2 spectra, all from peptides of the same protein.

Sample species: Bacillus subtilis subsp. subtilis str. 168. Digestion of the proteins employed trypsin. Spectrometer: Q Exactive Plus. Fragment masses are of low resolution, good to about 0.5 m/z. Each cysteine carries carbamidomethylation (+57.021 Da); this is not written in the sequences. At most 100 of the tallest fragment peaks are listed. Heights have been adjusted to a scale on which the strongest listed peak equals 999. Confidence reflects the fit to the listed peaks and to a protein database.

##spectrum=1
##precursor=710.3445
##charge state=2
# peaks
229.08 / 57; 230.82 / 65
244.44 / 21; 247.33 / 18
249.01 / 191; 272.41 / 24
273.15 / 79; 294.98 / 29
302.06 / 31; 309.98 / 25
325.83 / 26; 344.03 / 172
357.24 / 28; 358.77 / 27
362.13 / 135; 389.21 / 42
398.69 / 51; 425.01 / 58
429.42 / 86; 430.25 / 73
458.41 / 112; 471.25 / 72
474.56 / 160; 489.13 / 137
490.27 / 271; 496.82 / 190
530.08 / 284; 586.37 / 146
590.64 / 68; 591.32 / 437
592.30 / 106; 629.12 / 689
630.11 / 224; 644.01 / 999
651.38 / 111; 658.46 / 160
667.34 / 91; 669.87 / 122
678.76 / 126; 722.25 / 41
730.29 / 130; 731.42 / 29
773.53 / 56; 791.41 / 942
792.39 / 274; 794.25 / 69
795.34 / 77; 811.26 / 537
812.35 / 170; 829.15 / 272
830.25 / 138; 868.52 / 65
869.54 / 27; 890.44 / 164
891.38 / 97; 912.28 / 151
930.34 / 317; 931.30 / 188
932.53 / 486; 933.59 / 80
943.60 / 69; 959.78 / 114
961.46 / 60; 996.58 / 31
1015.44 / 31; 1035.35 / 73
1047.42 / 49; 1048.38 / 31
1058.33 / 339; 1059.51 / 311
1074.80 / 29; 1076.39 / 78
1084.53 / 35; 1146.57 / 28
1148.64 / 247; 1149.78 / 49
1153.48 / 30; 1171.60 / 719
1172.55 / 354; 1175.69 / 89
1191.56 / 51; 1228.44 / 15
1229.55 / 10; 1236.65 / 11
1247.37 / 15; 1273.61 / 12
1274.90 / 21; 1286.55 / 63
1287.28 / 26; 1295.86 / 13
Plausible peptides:
- DLDDAVTVTKLDD, probability 99%
Identified fragments:
b12++ or y12-H2O++: 644.01
y7: 791.41
b11: 1171.60
b6: 629.12
b8-H2O: 811.26
y5: 591.32
b11 isotope: 1172.55
b10: 1058.33
b9: 930.34
b5: 530.08
y7 isotope: 792.39
b8: 829.15
y4: 490.27
b6 isotope: 630.11
y2: 249.01
b9 isotope: 931.30
b3: 344.03
b8-H2O isotope: 812.35
y8: 890.44
b9-H2O: 912.28
b11++: 586.37
b8 isotope: 830.25
y3: 362.13
b7: 730.29
y5 isotope: 592.30
y8 isotope: 891.38
y10: 1076.39
y9: 961.46
b2: 229.08
y11: 1191.56
b11-H2O: 1153.48
b7 isotope: 731.42

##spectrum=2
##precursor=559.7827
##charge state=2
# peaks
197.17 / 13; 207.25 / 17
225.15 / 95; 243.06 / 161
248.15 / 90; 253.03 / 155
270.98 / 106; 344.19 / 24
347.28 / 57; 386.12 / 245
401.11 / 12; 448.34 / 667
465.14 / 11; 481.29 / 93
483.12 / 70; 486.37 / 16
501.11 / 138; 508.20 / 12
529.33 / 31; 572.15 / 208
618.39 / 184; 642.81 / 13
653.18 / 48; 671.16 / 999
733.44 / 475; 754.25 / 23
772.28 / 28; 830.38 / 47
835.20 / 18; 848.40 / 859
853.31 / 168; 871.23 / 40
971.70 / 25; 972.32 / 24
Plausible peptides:
- [Acetyl]-DLDDAVTVTK, probability 90%
Identified fragments:
b6: 671.16
y8: 848.40
y4: 448.34
y7: 733.44
b3: 386.12
b5: 572.15
y6: 618.39
b8-H2O: 853.31
a2: 243.06
b2-H2O: 253.03
b4: 501.11
b2: 270.98
y9++: 481.29
y2: 248.15
b4-H2O: 483.12
y3: 347.28
b6-H2O: 653.18
y8-H2O: 830.38
b8: 871.23
y5-H2O: 529.33
b7: 772.28
b9: 972.32
b7-H2O: 754.25

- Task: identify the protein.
  Ribonuclease R (rnr, O32231).

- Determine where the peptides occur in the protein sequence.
  DLDDAVTVTK (266-275), DLDDAVTVTKLDD (266-278).

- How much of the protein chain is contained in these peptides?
  Coverage by residue: 13 of 779 (2%).